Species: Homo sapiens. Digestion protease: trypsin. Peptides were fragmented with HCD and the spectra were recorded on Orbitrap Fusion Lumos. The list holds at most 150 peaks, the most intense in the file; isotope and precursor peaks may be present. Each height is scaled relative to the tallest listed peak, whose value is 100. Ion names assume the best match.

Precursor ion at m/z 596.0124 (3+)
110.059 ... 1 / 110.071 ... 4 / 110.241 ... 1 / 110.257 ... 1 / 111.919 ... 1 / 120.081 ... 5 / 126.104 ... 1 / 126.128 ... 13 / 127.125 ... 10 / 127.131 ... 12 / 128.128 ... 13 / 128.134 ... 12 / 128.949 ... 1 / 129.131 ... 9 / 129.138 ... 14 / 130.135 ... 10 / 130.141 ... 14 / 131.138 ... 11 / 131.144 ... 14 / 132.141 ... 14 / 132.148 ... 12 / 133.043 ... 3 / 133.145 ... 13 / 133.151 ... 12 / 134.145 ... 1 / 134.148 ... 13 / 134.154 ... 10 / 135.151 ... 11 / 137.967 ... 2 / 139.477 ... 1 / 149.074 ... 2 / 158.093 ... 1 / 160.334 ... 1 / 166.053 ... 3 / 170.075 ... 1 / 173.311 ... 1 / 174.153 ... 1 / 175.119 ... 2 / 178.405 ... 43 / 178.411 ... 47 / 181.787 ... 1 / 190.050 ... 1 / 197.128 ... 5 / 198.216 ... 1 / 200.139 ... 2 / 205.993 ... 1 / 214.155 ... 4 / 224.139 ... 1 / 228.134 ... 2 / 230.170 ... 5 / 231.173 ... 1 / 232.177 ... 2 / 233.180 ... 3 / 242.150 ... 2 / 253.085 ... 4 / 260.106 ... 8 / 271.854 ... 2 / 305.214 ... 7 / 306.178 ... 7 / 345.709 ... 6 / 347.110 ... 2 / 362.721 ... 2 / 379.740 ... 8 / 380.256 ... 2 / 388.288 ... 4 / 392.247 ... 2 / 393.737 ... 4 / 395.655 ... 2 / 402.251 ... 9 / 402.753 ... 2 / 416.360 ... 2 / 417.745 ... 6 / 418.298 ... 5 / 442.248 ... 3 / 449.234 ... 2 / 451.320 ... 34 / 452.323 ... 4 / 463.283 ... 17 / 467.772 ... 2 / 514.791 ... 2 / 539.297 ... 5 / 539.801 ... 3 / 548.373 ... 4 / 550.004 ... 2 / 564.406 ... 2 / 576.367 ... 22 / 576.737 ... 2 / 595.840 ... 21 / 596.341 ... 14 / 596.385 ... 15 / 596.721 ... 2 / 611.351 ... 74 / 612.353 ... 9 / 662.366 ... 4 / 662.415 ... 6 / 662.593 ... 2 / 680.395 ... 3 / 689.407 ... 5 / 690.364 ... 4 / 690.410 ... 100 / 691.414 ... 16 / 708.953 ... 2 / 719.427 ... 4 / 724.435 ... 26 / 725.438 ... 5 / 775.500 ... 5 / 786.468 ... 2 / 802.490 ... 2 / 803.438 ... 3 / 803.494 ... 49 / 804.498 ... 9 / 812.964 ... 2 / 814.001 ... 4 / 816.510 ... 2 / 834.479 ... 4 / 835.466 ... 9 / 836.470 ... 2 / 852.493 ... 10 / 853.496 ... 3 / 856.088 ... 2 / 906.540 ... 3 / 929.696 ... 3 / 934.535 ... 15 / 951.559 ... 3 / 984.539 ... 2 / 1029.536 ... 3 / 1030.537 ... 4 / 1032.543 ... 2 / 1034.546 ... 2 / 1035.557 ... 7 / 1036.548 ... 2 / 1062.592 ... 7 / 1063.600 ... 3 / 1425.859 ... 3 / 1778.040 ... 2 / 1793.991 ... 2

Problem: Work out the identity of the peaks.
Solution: 451.320 y1, 611.351 y2, 306.178 y2++, 724.435 y3, 362.721 y3++, 852.493 y4, 392.247 b1, 463.283 b2, 576.367 b3, 690.410 b4, 803.494 b5, 934.535 b6, 1062.592 b7, 834.479 y4-H2O, 835.466 y4-NH3, 786.468 b5-NH3, 548.373 a3, 662.415 a4, 775.500 a5, 906.540 a6, 200.139 internal LN-CO, 214.155 internal QI-CO, 228.134 internal LN, 242.150 internal QI, 260.106 internal MQ, 133.043 Imm-C(cam), 305.214 whole tag, 126.128 tag reporter, 127.125 tag reporter, 127.131 tag reporter, 128.128 tag reporter, 128.134 tag reporter, 129.131 tag reporter, 129.138 tag reporter, 130.135 tag reporter, 130.141 tag reporter, 131.138 tag reporter, 131.144 tag reporter, 132.141 tag reporter, 132.148 tag reporter, 133.145 tag reporter, 133.151 tag reporter, 134.145 tag reporter, 134.148 tag reporter, 134.154 tag reporter, 135.151 tag reporter, 452.323 y1 iso1, 612.353 y2 iso1, 691.414 b4 iso1, 725.438 y3 iso1, 804.498 b5 iso1, 836.470 y4-NH3 iso1, 853.496 y4 iso1, 1063.600 b7 iso1

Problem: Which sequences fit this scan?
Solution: [+304.2071]-SALNLMQIC[+57.0215]K[+304.2071]
How sure: high, 99%